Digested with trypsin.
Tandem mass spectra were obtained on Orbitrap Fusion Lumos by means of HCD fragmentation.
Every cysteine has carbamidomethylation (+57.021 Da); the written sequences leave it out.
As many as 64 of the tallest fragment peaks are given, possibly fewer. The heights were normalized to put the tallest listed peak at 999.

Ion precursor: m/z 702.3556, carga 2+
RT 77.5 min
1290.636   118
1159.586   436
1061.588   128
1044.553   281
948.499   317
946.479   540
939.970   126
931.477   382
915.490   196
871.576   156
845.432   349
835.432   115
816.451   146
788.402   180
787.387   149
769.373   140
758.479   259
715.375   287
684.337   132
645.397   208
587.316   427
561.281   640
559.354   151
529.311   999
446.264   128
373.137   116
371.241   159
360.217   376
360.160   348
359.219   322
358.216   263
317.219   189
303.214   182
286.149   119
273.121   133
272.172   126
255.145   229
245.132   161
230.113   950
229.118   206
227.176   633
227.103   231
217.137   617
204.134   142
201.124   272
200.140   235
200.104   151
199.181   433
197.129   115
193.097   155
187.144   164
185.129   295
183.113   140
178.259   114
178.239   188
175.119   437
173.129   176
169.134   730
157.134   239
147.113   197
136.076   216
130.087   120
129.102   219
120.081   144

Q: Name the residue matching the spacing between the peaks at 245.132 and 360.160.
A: Difference 115.028, in line with aspartate (D) (residue mass 115.027).

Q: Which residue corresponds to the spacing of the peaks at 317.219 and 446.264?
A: The two peaks differ by 129.045; this matches glutamate (E), residue mass 129.043.

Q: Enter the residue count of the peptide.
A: 12 residues in total.

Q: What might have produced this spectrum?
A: LMDIDEQLELGK
How sure: 99%

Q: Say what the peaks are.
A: [(147.113, "y1"), (204.134, "y2"), (317.219, "y3"), (446.264, "y4"), (559.354, "y5"), (816.451, "y7"), (931.477, "y8"), (1044.553, "y9"), (1159.586, "y10"), (1290.636, "y11"), (245.132, "b2"), (360.160, "b3"), (129.102, "y1-H2O"), (130.087, "y1-NH3"), (217.137, "a2")]